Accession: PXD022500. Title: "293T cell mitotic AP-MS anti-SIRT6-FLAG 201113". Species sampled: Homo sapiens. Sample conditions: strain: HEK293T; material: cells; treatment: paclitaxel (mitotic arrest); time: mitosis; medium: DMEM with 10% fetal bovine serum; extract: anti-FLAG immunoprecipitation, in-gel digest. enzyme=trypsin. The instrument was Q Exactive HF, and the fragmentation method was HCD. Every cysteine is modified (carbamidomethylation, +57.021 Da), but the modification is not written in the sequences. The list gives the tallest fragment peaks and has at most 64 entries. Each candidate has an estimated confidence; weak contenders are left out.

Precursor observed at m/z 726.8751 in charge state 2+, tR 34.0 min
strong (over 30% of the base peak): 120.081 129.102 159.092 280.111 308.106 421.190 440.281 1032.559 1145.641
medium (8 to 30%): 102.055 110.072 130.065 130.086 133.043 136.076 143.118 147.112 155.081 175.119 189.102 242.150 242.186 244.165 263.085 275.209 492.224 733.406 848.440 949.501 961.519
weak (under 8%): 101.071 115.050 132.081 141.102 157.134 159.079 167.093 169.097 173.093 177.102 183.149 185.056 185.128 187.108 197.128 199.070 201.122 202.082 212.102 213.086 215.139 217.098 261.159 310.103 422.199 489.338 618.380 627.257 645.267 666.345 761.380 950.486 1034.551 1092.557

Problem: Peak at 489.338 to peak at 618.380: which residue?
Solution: Peak-to-peak difference 129.042; matches glutamate (E), residue mass 129.043.

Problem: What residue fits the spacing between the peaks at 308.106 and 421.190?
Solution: The residue matching the gap of 113.084 is leucine or isoleucine (L/I), residue mass 113.084.

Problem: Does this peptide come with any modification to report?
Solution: No modifications to list.

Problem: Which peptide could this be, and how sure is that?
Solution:
#1 CFLALDDETLKK	99%

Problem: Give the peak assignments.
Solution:
y1: 147.112
y2: 275.209
y4: 489.338
y5: 618.380
y6: 733.406
y7: 848.440
y8: 961.519
y9: 1032.559
y10: 1145.641
b2: 308.106
b3: 421.190
b4: 492.224
y1-H2O: 129.102
y1-NH3: 130.086
a1: 133.043
a2: 280.111
LA-CO internal: 157.134
LA internal: 185.128
TL-H2O internal: 197.128
TL internal: 215.139
LK internal: 242.186
FL internal: 261.159
imm. E: 102.055
imm. F: 120.081

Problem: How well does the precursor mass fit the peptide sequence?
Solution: The m/z calculates to 726.8738, so the error is +1.8 ppm.